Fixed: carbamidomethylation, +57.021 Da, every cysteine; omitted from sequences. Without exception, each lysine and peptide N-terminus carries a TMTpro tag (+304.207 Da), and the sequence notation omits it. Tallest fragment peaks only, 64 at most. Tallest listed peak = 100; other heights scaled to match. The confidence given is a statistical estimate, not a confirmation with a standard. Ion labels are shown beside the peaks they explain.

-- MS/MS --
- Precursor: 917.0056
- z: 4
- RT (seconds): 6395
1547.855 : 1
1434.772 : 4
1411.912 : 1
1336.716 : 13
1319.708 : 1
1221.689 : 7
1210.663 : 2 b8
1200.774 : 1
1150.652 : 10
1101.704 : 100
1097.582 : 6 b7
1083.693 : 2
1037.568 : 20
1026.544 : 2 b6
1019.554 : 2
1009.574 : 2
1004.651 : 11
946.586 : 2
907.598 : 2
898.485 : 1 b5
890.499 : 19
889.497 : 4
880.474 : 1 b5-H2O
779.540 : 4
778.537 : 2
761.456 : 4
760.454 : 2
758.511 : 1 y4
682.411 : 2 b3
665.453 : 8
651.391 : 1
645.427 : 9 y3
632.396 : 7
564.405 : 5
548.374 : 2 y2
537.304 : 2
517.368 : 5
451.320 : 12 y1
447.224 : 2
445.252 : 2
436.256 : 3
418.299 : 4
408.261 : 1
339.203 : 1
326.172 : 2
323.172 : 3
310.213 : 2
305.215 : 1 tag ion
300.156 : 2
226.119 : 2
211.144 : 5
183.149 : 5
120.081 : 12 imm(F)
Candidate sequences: {"TIYSEQAIFDIYYPTEQVTIQVLPPK": "fairly high, 90%"}
Modifications: only the fixed ones | Calculated monoisotopic mass: 3663.9937 Da | Error: -0.1 ppm | Matched intensity: 16% | Protein match: CD166 antigen (Alcam, O35112) | Position in protein: 232-257

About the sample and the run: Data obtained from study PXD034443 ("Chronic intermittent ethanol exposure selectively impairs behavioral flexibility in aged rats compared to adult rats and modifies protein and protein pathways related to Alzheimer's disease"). Sample: Rattus norvegicus. Recorded for this sample: material: hippocampus; time: young adult (8 weeks old at start); tmt mix: ethanol gavage and water gavage rats; fraction: 7. Enzyme: trypsin. Instrument: Q Exactive HF.